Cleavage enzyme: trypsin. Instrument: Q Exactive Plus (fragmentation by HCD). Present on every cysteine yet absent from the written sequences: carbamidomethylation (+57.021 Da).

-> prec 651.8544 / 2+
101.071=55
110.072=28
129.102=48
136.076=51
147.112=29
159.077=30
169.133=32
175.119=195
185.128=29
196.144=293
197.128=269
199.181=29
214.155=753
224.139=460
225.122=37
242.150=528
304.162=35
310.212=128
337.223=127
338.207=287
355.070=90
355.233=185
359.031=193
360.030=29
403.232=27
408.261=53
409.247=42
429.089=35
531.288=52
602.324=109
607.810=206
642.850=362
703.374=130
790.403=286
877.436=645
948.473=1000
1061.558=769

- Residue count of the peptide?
  Length: 12 residues.

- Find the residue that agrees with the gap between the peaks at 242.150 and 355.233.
  The gap comes to 113.083. The residue that fits is leucine or isoleucine (L/I), residue mass 113.084.

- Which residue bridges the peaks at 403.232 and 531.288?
  gap=128.056; residue=glutamine (Q); residue mass=128.059

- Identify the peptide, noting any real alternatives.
  QLIASSTAQVER
Assignment confidence: secure, 99%
Runners-up: none close

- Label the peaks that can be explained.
  a1	101.071
int(AS)	159.077
y1	175.119
int(IA)	185.128
a2	214.155
b2-H2O	224.139
b2-NH3	225.122
b2	242.150
y2	304.162
b3-H2O	337.223
b3-NH3	338.207
b3	355.233
y3	403.232
b4-H2O	408.261
b4-NH3	409.247
y4	531.288
y5	602.324
prec-H2O 2+	642.850
y6	703.374
y7	790.403
y8	877.436
y9	948.473
y10	1061.558